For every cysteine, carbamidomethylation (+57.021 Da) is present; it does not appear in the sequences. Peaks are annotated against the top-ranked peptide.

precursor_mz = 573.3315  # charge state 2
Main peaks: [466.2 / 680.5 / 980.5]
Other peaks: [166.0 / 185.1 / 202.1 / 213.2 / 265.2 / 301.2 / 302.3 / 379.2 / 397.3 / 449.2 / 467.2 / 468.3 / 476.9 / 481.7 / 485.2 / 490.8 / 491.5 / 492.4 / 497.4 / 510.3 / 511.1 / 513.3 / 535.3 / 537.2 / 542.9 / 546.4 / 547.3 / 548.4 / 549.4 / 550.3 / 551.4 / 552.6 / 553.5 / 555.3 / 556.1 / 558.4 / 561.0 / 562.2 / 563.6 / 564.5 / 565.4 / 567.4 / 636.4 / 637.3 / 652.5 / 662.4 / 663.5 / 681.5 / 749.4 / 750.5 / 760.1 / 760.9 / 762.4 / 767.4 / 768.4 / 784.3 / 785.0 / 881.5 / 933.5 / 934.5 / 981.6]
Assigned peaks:
mz,ion
166.0,y1 +F
265.2,y2 +V
466.2,y4 +SN
636.4,y6 +GI
933.5,y9 +PSL
213.2,b2 +VL
397.3,b4 +PS
510.3,b5 +L
567.4,b6 +G
680.5,b7 +I
767.4,b8 +S
881.5,b9 +N
980.5,b10 +V
449.2,y4-NH3
562.2,y5-NH3
492.4,b5-H2O
662.4,b7-H2O
564.5,p-H2O(2+)
467.2,y4 isotope
511.1,b5 isotope
637.3,y6 isotope
663.5,b7-H2O isotope
681.5,b7 isotope
934.5,y9 isotope
981.6,b10 isotope
Best hit: VLPSLGISNVF
Certainty: 99%
Modifications: none | Chemical formula: C54H88N12O15 | Theoretical neutral mass: 1144.6492 Da | Mass error: -0.7 ppm | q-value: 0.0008 | Species: Homo sapiens | Precursor neutral mass: 1144.648 Da | Specificity: one end was not made by the enzyme | Order not fixed by the main ion series: V1-L2, P3-S4

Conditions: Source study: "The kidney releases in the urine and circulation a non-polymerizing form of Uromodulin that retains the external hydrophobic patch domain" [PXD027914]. The sample was prepared from Homo sapiens. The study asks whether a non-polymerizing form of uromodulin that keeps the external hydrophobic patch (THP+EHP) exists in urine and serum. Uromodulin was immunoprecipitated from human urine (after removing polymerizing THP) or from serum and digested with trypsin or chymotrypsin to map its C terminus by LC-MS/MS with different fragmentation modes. Recorded for this sample: method: Orbitrap Fusion Lumos, trypsin digest, CID. Digestion protease: trypsin. Fragmentation was done with CID. Fragment masses are of low resolution, good to about 0.5 m/z.